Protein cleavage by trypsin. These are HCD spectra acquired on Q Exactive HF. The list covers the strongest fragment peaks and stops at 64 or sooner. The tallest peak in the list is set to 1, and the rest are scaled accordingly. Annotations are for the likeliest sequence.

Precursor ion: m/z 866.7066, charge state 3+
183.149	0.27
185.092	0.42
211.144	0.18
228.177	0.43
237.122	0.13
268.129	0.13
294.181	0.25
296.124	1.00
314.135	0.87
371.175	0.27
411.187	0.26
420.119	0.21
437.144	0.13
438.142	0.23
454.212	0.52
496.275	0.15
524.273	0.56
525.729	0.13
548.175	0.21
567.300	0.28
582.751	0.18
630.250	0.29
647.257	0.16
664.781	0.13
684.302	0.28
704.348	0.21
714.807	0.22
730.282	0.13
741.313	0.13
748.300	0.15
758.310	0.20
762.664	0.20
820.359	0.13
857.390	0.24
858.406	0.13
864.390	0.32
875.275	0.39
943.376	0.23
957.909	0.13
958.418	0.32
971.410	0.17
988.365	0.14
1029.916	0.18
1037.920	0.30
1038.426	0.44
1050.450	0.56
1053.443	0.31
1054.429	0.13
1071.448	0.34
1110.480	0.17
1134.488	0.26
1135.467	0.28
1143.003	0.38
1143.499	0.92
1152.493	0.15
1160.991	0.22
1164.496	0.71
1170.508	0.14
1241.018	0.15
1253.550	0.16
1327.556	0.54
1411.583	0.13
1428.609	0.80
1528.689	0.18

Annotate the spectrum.
294.181,y2+
454.212,y3+
567.300,y4+
704.348,y5+
864.390,y6+
1050.450,y8+
525.729,y8++
1164.496,y9+
582.751,y9++
1327.556,y10+
1428.609,y11+
714.807,y11++
957.909,y16++
1037.920,y17++
1143.003,y19++
185.092,b2+
314.135,b3+
411.187,b4+
524.273,b5+
684.302,b6+
741.313,b7+
943.376,b9+
1071.448,b10+
1170.508,b11+
1411.583,y11-NH3+
1134.488,y19-NH3++
296.124,b3-H2O+
1053.443,b10-H2O+
1054.429,b10-NH3+
1152.493,b11-H2O+
1253.550,b12-H2O+
496.275,a5+
183.149,internal PI-CO
211.144,internal PI
371.175,internal PIC(cam)
420.119,internal C(cam)GSD
1038.426,y17++ isotope
1143.499,y19++ isotope

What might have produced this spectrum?
  PSEPIC(cam)GSDQVTYNGEC(cam)HLC(cam)FK [high, 99%]